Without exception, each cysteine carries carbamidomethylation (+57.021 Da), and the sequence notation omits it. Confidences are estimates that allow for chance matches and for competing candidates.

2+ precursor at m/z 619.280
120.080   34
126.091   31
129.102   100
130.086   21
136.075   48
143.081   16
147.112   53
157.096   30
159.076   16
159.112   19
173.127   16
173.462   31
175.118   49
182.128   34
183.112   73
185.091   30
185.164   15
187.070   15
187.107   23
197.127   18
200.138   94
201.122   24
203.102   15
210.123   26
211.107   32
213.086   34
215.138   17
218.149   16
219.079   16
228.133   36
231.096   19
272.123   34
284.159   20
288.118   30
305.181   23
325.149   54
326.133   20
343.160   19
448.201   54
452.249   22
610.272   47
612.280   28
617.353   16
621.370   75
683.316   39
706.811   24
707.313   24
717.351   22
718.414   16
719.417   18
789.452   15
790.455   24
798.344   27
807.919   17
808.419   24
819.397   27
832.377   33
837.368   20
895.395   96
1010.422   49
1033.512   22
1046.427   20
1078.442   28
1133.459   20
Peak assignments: 147.11 y1; 218.15 y2; 305.18 y3; 452.25 y4; 612.28 y5; 683.32 y6; 798.34 y7; 895.40 y8; 448.20 y8²⁺; 1010.42 y9; 228.13 b2; 343.16 b3; 129.10 y1-H2O; 130.09 y1-NH3; 201.12 y2-NH3; 210.12 b2-H2O; 211.11 b2-NH3; 325.15 b3-H2O; 326.13 b3-NH3; 200.14 a2; 610.27 p-H2O²⁺; 159.08 internal SA; 185.09 internal DP-CO; 187.07 internal DA; 213.09 internal DP; 120.08 F immonium
Candidate: QVDPDACFSAK
Assignment confidence: 0.99
PTMs: only the fixed ones; Elemental formula: C52H80N14O19S; Calculated mass: 1236.5445 Da; Matched intensity: 50%; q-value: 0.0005; Measured neutral mass: 1236.545 Da; Termini: one end was not made by the enzyme; Stretches of unproven order: Q1-V2

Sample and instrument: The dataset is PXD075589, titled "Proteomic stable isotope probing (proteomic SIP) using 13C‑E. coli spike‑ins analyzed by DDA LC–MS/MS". Experimental condition: organism: mouse gut microbiome with Escherichia coli spike-in; material: feces peptides spiked with E. coli peptides; treatment: 13C-labeled E. coli peptide spike-in; dose: 50 atom% 13C. Peptides were produced with trypsin as the protease. Fragmentation was carried out by HCD, with Orbitrap Fusion as the instrument.